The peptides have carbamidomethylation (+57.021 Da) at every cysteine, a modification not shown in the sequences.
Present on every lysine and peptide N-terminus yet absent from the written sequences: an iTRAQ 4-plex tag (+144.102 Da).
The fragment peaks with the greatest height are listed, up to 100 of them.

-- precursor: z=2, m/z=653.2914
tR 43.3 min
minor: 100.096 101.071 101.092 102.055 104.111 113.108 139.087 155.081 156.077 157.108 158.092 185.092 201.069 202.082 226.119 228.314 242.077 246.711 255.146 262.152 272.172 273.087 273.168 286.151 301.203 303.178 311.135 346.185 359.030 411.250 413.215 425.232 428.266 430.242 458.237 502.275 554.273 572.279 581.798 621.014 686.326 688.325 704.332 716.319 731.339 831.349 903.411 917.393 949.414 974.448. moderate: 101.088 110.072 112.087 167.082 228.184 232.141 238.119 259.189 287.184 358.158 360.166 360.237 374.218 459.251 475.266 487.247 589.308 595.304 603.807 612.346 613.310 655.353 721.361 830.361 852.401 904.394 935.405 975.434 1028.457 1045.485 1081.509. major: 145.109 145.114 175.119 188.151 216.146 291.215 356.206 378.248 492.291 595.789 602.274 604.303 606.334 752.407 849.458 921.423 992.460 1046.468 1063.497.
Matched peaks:
ion	m/z
y1+ +K	291.215
y2+ +S	378.248
y3+ +N	492.291
y4+ +N	606.334
y5+ +D	721.361
y6+ +M	852.401
b1+ +A	216.146
b2+ +A	287.184
y2-H2O+	360.237
y3-NH3+	475.266
y4-NH3+	589.308
y5-NH3+	704.332
y7-H3PO4+	921.423
y8-H3PO4+	992.460
b3-H3PO4+	356.206
b4-H3PO4+	487.247
b5-H3PO4+	602.274
b6-H3PO4+	716.319
b7-H3PO4+	830.361
b8-H3PO4+	917.393
a1+	188.151
a2+	259.189
precursor-H3PO4++	604.303
internal-NS	202.082
cleaved tag	145.109
Call: AAS[+79.9663]MDNNSK
Estimated confidence: 0.99
Modifications: phosphorylation on S3 | Calculated mass: 1304.5676 Da | Cleavages seen: 8 of 8 | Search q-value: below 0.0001 | Measured neutral mass: 1304.568 Da | Stretches of unproven order: none

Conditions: The sample under study is from Mus musculus. The sample: material: primary astrocytes; extract: singly phosphorylated peptides; fraction: 2. Protein cleavage by trypsin. Measurements were performed with Q Exactive as the instrument.